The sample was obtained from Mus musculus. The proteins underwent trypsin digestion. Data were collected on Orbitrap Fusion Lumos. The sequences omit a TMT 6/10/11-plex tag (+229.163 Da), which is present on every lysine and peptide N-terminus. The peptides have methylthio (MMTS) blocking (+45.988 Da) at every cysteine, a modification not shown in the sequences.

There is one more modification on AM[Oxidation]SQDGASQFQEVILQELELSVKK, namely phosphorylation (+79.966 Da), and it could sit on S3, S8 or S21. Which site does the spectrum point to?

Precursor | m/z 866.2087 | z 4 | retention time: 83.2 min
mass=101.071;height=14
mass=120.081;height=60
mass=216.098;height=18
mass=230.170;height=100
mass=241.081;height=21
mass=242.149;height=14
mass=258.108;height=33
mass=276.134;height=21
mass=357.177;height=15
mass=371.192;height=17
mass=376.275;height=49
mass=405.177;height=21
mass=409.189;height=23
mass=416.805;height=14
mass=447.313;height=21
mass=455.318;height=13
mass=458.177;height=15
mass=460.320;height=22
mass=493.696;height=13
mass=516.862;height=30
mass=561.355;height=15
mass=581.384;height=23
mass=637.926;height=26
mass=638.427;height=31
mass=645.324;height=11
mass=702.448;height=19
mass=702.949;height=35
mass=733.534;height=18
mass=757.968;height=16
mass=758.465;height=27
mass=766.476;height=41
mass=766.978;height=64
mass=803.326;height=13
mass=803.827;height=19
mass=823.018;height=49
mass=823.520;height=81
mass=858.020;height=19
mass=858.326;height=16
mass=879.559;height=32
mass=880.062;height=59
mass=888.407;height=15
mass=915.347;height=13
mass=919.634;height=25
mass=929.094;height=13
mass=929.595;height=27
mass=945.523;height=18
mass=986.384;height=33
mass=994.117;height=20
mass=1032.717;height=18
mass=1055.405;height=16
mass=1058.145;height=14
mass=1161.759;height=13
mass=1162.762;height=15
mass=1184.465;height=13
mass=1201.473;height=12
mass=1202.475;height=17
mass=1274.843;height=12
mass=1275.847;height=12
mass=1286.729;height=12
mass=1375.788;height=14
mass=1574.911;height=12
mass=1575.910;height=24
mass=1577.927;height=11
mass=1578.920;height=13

The modification sits at S3, so the peptide is AM[Oxidation]S[Phospho]QDGASQFQEVILQELELSVKK. Ion evidence (b5 at 858.326, b6 at 915.347 and b7 at 986.384) fits S3, not S8. The evidence from y9 2+ at 766.476, y10 2+ at 823.018 and b7 at 986.384 fits S3 and not S21.

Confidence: 0.99
Explained peaks:
376.275: y1
733.534: y2
416.805: y3 2+
919.634: y4
460.320: y4 2+
1032.717: y5
516.862: y5 2+
1161.759: y6
581.384: y6 2+
1274.843: y7
637.926: y7 2+
702.448: y8 2+
766.476: y9 2+
823.018: y10 2+
879.559: y11 2+
929.094: y12 2+
858.326: b5
915.347: b6
986.384: b7
1201.473: b9
757.968: y9-NH3 2+
645.324: b4-H3PO4
888.407: b7-H3PO4
1055.405: b8-H2O
216.098: int GAS
357.177: int QEV
371.192: int LQE
405.177: int FQE
101.071: imm(Q)
120.081: imm(F)
230.170: cleaved tag
638.427: y7 2+ 13C
758.465: y9-NH3 2+ 13C
766.978: y9 2+ 13C
823.520: y10 2+ 13C
880.062: y11 2+ 13C
929.595: y12 2+ 13C
1162.762: y6 13C
1202.475: b9 13C
1275.847: y7 13C